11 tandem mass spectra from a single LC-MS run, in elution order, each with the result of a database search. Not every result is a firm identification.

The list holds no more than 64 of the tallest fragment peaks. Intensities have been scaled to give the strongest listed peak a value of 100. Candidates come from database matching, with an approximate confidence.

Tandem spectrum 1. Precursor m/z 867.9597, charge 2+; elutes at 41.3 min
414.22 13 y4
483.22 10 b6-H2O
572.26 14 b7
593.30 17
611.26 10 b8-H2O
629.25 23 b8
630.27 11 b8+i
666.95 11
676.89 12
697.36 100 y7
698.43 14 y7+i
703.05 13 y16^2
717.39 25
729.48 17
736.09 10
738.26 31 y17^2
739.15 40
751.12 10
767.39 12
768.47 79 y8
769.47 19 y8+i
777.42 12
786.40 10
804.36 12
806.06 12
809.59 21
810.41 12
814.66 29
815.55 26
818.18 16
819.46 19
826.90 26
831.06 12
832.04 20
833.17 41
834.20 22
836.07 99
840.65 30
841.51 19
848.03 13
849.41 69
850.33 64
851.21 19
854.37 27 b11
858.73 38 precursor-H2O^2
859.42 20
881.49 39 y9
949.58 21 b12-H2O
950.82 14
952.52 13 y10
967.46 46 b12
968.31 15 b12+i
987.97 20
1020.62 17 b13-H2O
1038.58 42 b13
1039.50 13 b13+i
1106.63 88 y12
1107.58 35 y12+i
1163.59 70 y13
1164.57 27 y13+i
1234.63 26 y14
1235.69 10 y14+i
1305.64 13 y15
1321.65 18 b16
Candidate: ASTAVAAGPGAIAPDAPAAR
How sure: 0.99
Error: -0.7 ppm
Intensity explained: 52%
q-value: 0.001

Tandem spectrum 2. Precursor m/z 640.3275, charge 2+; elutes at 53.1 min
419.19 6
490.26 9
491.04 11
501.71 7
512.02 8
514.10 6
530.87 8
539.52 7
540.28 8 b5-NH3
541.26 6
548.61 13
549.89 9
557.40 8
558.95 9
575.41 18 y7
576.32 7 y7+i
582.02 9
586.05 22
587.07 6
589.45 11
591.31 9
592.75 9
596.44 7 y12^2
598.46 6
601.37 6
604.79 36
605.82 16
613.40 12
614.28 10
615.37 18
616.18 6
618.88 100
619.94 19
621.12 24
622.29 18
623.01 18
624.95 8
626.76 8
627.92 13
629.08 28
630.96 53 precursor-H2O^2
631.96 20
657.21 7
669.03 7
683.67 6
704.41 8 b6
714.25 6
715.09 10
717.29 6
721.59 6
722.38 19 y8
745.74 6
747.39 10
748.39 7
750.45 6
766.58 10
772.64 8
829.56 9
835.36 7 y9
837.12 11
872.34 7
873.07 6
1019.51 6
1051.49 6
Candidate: SLENLFGSGGAAR at M+1
How sure: 0.60
Other candidates: other [0.40]

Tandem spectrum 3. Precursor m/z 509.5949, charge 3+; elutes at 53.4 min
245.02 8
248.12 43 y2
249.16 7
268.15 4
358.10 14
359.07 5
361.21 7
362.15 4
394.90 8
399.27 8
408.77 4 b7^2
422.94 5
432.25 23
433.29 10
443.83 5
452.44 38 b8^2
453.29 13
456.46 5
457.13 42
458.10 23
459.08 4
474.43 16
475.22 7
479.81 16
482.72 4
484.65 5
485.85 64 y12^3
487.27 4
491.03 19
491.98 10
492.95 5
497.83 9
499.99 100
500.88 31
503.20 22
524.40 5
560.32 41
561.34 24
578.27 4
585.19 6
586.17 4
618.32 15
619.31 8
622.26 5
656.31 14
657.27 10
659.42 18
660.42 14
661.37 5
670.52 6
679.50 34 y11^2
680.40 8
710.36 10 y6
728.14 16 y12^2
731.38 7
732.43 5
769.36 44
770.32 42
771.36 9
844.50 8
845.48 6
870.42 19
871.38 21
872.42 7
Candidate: APYFHSLSVEFTK at M+1
How sure: 0.40
Other candidates: other [0.60]

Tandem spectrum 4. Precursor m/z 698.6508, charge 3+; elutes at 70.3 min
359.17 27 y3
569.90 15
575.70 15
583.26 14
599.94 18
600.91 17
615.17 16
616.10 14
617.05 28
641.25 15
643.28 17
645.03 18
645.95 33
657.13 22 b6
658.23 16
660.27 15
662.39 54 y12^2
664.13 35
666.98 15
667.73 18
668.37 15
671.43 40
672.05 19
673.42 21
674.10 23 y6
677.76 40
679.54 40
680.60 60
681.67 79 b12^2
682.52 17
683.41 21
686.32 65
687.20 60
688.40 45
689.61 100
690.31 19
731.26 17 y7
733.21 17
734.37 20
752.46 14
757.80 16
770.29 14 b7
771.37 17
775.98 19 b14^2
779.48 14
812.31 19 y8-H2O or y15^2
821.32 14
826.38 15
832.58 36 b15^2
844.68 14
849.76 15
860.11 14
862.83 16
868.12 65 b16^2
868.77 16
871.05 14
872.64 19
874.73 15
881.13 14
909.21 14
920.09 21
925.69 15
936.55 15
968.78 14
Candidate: VENQDAIDAC[Carbamidomethyl]M[Oxidation]VGMLADPK at M+1
How sure: 0.60
Other candidates: other [0.40]

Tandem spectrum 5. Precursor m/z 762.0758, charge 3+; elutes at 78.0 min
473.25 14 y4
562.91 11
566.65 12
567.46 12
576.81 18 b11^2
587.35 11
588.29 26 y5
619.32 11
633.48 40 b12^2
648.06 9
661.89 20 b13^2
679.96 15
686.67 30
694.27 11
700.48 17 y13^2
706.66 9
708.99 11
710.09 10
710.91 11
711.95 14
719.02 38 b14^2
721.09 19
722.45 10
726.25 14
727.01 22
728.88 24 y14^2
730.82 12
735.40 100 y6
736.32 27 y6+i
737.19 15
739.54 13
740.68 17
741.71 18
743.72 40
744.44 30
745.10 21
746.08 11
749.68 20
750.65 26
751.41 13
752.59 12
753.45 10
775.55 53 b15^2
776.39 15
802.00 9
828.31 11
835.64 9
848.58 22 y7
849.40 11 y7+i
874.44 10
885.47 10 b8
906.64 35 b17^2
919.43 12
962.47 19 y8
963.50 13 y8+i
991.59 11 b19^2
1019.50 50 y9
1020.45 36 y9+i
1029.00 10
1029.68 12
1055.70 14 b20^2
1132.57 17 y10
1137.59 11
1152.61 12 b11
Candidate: KPLSC[Carbamidomethyl]ELGPGILGNIFDGIQR
How sure: 0.99
Error: +0.5 ppm
Intensity explained: 51%
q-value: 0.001

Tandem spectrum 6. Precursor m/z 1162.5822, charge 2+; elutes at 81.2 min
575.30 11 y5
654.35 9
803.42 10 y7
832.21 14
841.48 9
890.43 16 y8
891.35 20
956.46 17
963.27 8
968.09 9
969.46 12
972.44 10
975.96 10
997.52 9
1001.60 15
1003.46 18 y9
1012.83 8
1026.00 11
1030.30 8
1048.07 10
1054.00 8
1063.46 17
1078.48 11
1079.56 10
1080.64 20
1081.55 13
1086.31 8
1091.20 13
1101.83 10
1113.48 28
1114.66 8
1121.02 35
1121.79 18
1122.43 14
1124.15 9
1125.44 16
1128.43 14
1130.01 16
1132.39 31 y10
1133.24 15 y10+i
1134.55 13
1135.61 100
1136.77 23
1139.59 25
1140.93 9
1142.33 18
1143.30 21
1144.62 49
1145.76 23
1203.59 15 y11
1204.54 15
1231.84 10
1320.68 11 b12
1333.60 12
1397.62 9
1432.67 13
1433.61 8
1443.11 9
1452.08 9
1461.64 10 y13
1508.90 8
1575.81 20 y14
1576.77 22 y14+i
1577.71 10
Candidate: STLTTMINEEAEISEVTEVVK at M+1
How sure: 0.90
Intensity explained: 18%
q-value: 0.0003

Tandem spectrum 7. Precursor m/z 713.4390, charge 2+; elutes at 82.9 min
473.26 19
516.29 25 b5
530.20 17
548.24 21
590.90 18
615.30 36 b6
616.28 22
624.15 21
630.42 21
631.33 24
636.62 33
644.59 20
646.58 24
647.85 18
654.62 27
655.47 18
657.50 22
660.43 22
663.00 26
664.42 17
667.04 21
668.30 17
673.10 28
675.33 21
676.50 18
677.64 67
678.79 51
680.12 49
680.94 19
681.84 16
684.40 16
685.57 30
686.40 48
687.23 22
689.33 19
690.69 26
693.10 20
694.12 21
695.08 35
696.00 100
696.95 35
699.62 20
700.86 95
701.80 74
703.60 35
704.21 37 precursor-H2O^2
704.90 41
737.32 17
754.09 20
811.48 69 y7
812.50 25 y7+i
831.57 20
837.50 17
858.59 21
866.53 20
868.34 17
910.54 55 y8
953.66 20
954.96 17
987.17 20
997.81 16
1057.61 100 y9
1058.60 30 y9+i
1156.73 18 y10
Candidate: PTAVFVPLVEILK
How sure: 0.65
Other candidates: other [0.35]

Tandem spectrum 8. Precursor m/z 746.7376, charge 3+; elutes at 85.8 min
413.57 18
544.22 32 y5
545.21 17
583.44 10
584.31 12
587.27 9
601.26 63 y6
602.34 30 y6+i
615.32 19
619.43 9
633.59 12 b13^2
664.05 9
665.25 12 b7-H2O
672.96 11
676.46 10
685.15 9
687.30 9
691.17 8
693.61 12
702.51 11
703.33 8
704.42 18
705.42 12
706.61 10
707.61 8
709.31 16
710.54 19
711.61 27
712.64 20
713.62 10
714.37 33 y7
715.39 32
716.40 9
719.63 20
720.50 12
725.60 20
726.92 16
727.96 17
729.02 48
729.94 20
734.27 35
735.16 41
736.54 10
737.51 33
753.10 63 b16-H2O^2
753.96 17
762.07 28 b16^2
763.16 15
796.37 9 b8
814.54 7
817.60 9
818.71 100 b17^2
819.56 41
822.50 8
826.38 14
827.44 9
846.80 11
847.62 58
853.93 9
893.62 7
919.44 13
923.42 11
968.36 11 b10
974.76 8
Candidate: TGINPAEIGDVVVGTVLGPGSQR at M+2
How sure: 0.80
Other candidates: other [0.20]

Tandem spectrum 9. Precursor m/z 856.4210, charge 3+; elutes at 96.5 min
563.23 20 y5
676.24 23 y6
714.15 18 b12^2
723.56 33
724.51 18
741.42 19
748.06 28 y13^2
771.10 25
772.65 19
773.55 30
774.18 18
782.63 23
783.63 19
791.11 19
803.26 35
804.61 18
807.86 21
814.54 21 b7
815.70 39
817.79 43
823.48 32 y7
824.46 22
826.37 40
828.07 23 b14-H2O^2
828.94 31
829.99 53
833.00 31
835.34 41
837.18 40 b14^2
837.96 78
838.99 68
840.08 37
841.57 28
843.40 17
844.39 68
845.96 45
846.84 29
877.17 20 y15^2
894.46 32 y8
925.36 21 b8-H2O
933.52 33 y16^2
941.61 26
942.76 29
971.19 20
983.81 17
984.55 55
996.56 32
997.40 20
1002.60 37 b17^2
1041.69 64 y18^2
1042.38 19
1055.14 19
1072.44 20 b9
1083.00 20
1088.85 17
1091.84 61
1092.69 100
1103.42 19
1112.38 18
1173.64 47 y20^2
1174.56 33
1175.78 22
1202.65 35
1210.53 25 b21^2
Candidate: YGYTDTLEEPKEFVAFLMDGLK at M+1
How sure: 0.99
Intensity explained: 25%
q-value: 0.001

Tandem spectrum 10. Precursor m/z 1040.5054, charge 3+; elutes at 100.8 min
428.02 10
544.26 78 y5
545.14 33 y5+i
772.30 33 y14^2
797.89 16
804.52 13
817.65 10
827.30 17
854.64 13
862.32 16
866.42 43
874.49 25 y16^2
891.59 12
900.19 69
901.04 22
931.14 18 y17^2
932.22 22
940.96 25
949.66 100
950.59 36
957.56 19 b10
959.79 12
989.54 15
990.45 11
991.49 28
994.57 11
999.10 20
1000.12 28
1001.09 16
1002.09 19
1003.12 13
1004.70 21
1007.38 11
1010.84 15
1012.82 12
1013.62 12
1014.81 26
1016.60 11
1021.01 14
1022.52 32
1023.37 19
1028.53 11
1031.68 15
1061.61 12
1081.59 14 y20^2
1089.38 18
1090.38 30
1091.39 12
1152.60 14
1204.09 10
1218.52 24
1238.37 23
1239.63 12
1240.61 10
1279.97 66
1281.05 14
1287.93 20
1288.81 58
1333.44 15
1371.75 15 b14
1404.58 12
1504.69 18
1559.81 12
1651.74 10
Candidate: ESLAEAVSAVTSILGM[Oxidation]QPC[Carbamidomethyl]EGTEVVPSNAR at M+1
How sure: 0.60
Other candidates: other [0.40]

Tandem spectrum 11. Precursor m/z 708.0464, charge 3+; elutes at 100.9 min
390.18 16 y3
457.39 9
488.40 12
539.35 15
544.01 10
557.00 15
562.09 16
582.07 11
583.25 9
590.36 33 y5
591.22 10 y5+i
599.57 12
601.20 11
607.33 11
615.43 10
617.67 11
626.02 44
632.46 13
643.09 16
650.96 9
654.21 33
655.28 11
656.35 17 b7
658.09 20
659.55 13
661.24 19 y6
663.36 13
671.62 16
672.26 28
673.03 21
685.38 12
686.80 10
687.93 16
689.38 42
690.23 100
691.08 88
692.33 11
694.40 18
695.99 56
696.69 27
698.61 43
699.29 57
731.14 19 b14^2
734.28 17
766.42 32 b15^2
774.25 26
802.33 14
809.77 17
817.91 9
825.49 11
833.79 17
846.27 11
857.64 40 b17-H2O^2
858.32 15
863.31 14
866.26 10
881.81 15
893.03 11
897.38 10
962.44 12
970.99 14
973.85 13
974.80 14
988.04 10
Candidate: ASALLTVQTLM[Oxidation]SDLASLQSR at M+1
How sure: 0.80
Other candidates: other [0.20]

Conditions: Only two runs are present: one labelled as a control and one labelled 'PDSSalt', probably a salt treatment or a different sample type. The protease used was trypsin. Ion dissociation was performed by CID. The fragment scans are low resolution (about ±0.5 m/z).